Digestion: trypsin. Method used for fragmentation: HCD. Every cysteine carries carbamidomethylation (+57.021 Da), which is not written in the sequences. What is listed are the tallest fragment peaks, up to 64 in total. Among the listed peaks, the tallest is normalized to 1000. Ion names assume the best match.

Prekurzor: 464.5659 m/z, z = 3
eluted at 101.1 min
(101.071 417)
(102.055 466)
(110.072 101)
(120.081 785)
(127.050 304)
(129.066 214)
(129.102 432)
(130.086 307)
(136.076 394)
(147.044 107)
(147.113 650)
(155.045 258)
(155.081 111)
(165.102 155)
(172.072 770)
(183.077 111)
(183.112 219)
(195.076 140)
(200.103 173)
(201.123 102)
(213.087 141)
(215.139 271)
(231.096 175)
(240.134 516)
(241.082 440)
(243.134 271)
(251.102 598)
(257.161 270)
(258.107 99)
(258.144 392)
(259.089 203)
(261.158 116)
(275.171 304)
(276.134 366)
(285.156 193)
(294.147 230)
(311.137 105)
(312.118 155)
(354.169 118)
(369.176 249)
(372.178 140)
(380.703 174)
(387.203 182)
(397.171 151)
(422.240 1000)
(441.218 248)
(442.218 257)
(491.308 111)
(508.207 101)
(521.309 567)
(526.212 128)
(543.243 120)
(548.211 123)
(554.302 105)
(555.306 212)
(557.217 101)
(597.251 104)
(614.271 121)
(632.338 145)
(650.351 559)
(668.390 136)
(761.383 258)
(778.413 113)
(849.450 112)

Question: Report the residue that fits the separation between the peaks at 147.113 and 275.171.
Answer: Spacing 128.058 -> glutamine (Q), residue mass 128.059.

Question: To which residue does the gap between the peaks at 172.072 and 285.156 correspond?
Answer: The gap comes to 113.084. The residue that fits is leucine or isoleucine (L/I), residue mass 113.084.

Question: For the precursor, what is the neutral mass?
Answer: From (m/z − 1.00728) × 3 we get 1390.676 Da.

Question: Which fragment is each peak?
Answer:
m/z 147.11: y1 +K
m/z 275.17: y2 +Q
m/z 422.24: y3 +F
m/z 521.31: y4 +V
m/z 261.16: y4^2+
m/z 650.35: y5 +E
m/z 778.41: y6 +Q
m/z 849.45: y7 +A
m/z 172.07: b2 +GN
m/z 285.16: b3 +L
m/z 543.24: b5 +EE
m/z 129.10: y1-H2O
m/z 130.09: y1-NH3
m/z 258.14: y2-NH3
m/z 632.34: y5-H2O
m/z 761.38: y6-NH3
m/z 380.70: y6-H2O^2+
m/z 155.05: b2-NH3
m/z 397.17: b4-NH3
m/z 526.21: b5-NH3
m/z 597.25: b6-NH3
m/z 257.16: a3
m/z 200.10: int(AQ)
m/z 215.14: int(LE-CO)
m/z 243.13: int(LE)
m/z 258.11: int(QE)
m/z 276.13: int(FQ)
m/z 354.17: int(LEE-H2O)
m/z 372.18: int(LEE)
m/z 101.07: immonium Q
m/z 102.06: immonium E
m/z 120.08: immonium F

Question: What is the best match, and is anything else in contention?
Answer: GNLEEAQEVFQK
P(correct): 99%
Not ruled out: none found

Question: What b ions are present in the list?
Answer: b2, b3 and b5.